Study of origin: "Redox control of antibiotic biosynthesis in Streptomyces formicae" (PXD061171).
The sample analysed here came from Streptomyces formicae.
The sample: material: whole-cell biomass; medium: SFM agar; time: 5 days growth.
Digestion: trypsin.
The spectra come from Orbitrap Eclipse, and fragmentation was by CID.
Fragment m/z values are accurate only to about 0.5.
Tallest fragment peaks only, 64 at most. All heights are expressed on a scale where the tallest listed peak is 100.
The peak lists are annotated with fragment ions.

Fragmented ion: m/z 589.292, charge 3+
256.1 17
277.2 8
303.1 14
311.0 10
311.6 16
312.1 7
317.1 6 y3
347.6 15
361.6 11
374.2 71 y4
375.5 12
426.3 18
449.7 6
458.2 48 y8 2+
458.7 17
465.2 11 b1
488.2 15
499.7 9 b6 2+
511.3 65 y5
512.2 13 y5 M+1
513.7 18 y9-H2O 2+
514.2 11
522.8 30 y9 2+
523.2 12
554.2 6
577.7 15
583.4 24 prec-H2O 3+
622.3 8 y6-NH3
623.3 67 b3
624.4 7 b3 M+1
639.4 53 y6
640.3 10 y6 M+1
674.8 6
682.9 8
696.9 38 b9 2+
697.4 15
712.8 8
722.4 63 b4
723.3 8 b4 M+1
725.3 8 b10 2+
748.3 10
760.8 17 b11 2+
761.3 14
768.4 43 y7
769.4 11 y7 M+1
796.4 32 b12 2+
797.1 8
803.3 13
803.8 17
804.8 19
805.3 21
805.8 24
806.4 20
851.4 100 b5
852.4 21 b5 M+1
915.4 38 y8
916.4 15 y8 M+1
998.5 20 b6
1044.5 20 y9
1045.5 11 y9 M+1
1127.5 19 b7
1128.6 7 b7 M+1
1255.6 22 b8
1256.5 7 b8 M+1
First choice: [TMTpro]-C[Carbamidomethyl]TGVEFEQHGAAR (0.99)
Elemental formula: C68[13C]7H117N21[15N]2O24S
Bond coverage: 11 of 12
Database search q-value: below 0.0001
From protein: Choline dehydrogenase (KY5_7983c, A0A291QMQ5)
Position in protein: 231-243
Protein's organism: Streptomyces formicae
Residues whose order the peaks leave open: T2-G3